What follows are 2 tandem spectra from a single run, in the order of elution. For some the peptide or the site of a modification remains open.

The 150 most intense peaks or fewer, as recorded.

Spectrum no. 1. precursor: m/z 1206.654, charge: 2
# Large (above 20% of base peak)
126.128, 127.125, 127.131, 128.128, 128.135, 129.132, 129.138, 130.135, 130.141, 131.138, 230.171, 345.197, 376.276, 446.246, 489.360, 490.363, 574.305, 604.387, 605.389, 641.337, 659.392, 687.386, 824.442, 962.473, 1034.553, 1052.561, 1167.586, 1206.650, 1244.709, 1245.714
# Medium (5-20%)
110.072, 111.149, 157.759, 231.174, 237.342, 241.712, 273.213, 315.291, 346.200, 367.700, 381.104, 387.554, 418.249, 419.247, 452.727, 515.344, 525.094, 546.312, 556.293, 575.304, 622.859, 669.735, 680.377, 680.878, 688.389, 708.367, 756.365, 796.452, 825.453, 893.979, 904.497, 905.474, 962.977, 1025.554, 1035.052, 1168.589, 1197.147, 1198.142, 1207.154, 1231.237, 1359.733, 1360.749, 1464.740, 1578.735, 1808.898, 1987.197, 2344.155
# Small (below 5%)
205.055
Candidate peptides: {"[+229.1629]-DTQLHLDDALRGQDDLK[+229.1629] isolated at M+1": 0.99}
Mods: a TMT 6/10/11-plex tag on the N-terminus and a TMT 6/10/11-plex tag on K17 | Explained intensity: 82% | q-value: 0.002
Labelled peaks: 376.276 (y1); 489.360 (y2); 604.387 (y3); 904.497 (y6); 1244.709 (y9); 622.859 (y9^2+); 1359.733 (y10); 680.377 (y10^2+); 345.197 (b1); 446.246 (b2); 574.305 (b3); 687.386 (b4); 824.442 (b5); 1052.561 (b7); 1167.586 (b8); 1025.554 (y16-NH3^2+); 556.293 (b3-H2O); 1034.553 (b7-H2O); 418.249 (a2); 546.312 (a3); 659.392 (a4); 796.452 (a5); 1197.147 (p-H2O^2+); 110.072 (imm(H)); 230.171 (cleaved tag); 126.128 (reporter ion); 127.125 (reporter ion); 127.131 (reporter ion); 128.128 (reporter ion); 128.135 (reporter ion); 129.132 (reporter ion); 129.138 (reporter ion); 130.135 (reporter ion); 130.141 (reporter ion); 131.138 (reporter ion); 231.174 (cleaved tag isotope); 346.200 (b1 isotope); 490.363 (y2 isotope); 575.304 (b3 isotope); 605.389 (y3 isotope); 680.878 (y10^2+ isotope); 688.389 (b4 isotope); 1168.589 (b8 isotope); 1245.714 (y9 isotope)

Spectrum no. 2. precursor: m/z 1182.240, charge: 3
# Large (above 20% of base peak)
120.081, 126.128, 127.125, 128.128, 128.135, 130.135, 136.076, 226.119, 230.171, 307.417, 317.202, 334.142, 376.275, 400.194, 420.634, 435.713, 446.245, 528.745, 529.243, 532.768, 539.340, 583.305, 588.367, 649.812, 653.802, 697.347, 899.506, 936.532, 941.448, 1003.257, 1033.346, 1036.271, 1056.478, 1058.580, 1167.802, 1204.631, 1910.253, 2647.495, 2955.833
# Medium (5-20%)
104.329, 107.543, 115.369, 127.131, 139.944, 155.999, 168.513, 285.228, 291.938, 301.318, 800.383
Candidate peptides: {"[+229.1629]-SEHSEAADQRLSTYSDGGAFFSATSTAYK[+229.1629] isolated at M+2": 0.55, "[+229.1629]-SEHSEAADQ[+0.9840]RLSTYSDGGAFFSATSTAYK[+229.1629] isolated at M+1": 0.35}
Labelled peaks, taking the likeliest candidate: 376.275 (y1); 539.340 (y2); 899.506 (y6); 1204.631 (y9); 317.202 (b1); 446.245 (b2); 583.305 (b3); 400.194 (b5^2+); 435.713 (b6^2+); 941.448 (b7); 1056.478 (b8); 528.745 (b8^2+); 120.081 (imm(F)); 136.076 (imm(Y)); 230.171 (cleaved tag); 126.128 (reporter ion); 127.125 (reporter ion); 127.131 (reporter ion); 128.128 (reporter ion); 128.135 (reporter ion); 130.135 (reporter ion); 529.243 (b8^2+ isotope)

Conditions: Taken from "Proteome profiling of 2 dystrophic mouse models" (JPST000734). Origin (species): Mus musculus. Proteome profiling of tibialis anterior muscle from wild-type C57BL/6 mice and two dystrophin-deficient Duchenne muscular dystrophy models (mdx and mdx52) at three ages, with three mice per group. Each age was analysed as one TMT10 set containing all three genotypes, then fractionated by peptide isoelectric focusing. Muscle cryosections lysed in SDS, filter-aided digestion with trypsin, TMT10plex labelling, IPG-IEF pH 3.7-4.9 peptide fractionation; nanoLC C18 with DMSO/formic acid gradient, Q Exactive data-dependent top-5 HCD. Conditions of this sample: strain: C57BL/6 background; material: tibialis anterior muscle; health: mixed: healthy and Duchenne muscular dystrophy models; time: 80 weeks of age; multiplexed genotypes: wild type, mdx, mdx52 (3 mice each); fraction: IEF fraction 28. Digest: trypsin. Acquisition details: instrument Q Exactive, fragmentation HCD.